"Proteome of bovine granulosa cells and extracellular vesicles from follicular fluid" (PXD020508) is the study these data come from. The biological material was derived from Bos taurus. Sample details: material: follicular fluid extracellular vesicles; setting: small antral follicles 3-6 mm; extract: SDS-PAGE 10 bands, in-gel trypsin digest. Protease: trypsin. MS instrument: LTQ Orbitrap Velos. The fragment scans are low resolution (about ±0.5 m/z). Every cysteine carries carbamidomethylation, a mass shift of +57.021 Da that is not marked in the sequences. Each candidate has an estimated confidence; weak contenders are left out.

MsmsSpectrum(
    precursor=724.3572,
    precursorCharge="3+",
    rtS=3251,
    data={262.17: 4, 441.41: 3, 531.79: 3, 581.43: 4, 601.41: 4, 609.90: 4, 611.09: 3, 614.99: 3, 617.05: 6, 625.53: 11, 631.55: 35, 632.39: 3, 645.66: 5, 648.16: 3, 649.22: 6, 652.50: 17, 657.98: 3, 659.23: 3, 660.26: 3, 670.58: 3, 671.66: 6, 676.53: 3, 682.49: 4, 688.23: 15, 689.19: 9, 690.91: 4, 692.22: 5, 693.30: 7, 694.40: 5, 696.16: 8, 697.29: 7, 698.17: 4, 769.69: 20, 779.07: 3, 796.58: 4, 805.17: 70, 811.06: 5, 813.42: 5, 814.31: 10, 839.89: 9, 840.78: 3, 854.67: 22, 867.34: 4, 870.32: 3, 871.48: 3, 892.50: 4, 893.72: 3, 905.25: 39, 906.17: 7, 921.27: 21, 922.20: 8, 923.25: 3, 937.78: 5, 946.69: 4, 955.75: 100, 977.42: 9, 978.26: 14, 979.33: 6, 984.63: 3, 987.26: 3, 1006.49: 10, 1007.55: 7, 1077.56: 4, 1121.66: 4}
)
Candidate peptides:
  TCTTVAFTQVNSEDKSALAK - almost certain, 99%
Modifications: only the fixed ones
Elemental formula: C91H151N25O34S
Error: -3.6 ppm
Share of listed intensity explained: 54%
Bond coverage: 10 of 19
Ions assigned:
m/z 262.17: b2
m/z 531.79: y10^2
m/z 581.43: y11^2
m/z 631.55: y18-H2O^3
m/z 696.16: y13^2
m/z 769.69: y14^2
m/z 805.17: y15^2
m/z 854.67: y16^2
m/z 905.25: y17^2
m/z 921.27: b17^2
m/z 955.75: y18^2
m/z 977.42: b18^2